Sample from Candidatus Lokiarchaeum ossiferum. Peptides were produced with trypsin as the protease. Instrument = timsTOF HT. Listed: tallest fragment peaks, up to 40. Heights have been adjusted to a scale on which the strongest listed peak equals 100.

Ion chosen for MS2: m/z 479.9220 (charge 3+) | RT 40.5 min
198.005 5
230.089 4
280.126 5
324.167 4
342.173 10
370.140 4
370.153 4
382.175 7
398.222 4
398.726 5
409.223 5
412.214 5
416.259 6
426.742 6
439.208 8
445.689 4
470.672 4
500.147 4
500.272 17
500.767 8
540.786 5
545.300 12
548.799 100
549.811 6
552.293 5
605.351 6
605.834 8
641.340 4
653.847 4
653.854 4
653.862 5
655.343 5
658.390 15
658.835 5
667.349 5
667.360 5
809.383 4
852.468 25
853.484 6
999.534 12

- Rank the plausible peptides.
  NNIPFGHIEAGIR
Confidence in the match: 0.99

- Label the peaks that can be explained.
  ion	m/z
y4	416.26
y5	545.30
y6	658.39
y7^2	398.22
y8	852.47
y8^2	426.74
y9	999.53
y9^2	500.27
y10^2	548.80
y11^2	605.35
b3	342.17
y12-NH3^2	653.85
b3-H2O	324.17
b7-NH3^2	382.18
internal-PFGH	439.21
internal-PFGHI	552.29

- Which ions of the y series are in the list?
  y4, y5, y6, y7, y8, y9, y10 and y11.

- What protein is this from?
  UDP-N-acetylglucosamine 2-epimerase (NEF87_004311, A0ABY6HWX1), residues 117 to 129.

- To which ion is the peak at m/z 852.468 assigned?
  m/z 852.468 is identified as y8, representing the last 8 residues (GHIEAGIR), charge 1+.

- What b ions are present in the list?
  b3.